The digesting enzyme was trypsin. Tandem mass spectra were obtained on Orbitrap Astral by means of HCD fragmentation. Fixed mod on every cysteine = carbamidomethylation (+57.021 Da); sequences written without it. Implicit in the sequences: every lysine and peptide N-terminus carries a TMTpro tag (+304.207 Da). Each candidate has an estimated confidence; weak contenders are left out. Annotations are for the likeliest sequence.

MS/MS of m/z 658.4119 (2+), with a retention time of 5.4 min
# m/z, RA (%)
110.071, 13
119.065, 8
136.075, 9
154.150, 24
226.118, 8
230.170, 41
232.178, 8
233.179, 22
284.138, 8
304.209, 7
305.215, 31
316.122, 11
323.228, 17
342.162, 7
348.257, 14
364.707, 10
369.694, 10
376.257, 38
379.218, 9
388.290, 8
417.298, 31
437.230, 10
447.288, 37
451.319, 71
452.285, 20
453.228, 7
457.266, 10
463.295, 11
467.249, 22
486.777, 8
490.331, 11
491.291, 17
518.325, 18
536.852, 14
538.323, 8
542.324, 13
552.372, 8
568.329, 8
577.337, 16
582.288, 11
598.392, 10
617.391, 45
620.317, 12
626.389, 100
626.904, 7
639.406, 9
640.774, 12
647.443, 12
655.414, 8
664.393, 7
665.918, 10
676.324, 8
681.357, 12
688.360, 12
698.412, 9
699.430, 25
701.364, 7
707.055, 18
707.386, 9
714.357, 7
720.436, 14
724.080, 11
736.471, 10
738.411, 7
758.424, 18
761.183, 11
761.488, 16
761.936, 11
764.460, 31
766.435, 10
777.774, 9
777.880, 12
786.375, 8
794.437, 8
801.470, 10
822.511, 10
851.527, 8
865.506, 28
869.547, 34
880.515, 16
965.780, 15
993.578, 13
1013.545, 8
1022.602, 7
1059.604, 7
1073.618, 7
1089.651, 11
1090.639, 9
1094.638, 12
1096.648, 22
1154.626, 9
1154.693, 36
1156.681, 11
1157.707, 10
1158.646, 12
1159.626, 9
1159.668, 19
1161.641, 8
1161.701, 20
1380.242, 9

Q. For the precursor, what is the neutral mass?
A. 1314.809 Da [(m/z − 1.00728) × 2].

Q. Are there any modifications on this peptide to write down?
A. No, there is none to report.

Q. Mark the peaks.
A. {"451.319": "y1", "617.391": "b4", "376.257": "b1", "447.288": "b2", "869.547": "y5", "305.215": "cleaved tag", "764.460": "b5", "865.506": "b6", "699.430": "y3", "518.325": "b3", "348.257": "a1", "490.331": "a3", "736.471": "a5", "851.527": "y5-H2O", "552.372": "y2"}

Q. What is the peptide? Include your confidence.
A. AAAVFTK
Estimated probability: 0.99
Not ruled out: none

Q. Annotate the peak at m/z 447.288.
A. m/z 447.288 is identified as b2, representing the first 2 residues (AA), charge 1+.

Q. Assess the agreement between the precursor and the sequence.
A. The error is -4.9 ppm, given a calculated m/z of 658.4151.

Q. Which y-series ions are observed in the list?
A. y1, y2, y3 and y5.

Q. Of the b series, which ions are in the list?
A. b1, b2, b3, b4, b5 and b6.